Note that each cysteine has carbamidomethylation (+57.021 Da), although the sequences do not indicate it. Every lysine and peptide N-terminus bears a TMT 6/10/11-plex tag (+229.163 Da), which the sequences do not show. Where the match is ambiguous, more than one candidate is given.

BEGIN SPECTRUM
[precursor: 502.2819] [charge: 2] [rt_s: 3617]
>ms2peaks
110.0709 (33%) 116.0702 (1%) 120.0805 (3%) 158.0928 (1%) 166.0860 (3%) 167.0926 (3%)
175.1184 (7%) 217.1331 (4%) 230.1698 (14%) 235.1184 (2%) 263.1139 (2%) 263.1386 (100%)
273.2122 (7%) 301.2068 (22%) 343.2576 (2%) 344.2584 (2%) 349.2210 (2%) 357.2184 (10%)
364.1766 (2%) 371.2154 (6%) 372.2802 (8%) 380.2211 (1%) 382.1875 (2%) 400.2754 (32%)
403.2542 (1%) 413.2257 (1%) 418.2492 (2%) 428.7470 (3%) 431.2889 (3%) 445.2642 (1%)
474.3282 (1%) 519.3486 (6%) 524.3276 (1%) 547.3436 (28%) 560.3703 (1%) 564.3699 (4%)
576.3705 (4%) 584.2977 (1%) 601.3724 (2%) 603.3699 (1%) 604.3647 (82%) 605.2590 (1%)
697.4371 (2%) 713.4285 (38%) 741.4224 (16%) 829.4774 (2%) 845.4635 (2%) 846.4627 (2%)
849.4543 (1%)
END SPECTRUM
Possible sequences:
1. AVFGHPF 98%
Molecular formula: C47[13C]4H71N10[15N]O10
Monoisotopic mass: 1002.5490 Da
Precursor error: +0.3 ppm
Bond coverage: 6 of 6
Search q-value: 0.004
Measured neutral mass: 1002.549 Da
Residues whose order the peaks leave open: none
Labelled peaks: 263.14 is y2; 604.36 is b4; 713.43 is a5; 110.07 is imm H; 400.28 is b2; 547.34 is b3; 301.21 is b1; 741.42 is b5; 230.17 is cleaved tag; 372.28 is a2; 273.21 is a1; 371.22 is b5^2; 519.35 is a3; 576.37 is a4; 120.08 is imm F; 166.09 is y1; 382.19 is y3-H2O; 235.12 is internal HP

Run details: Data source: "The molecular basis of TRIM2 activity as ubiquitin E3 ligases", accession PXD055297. Organisms in this study: Homo sapiens and Mus musculus. Conditions of this sample: method: TMT isobaric labelling, high pH reversed-phase fractionation, nanoLC-MS/MS DDA; fraction: fraction 3. Digestion was done with trypsin. The peptide ions were fragmented by HCD.